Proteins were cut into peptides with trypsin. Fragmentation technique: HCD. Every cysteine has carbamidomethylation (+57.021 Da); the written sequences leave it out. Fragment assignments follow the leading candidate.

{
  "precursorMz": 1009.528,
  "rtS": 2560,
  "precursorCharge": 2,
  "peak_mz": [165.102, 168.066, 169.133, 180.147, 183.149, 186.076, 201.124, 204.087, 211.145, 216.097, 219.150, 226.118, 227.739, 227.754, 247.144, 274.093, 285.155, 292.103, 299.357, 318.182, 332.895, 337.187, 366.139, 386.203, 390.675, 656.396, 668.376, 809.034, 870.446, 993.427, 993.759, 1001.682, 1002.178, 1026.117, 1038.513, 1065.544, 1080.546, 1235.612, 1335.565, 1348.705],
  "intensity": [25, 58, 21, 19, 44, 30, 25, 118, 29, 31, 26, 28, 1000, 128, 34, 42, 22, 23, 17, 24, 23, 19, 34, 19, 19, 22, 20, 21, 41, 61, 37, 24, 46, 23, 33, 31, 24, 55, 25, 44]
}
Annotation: 1235.61 y11+; 1348.71 y12+; 285.16 b3+; 386.20 b4+
Peptide matches:
  LGNTQGVISAFSTIMSVHR - 60%
Neutral mass: 2017.041 Da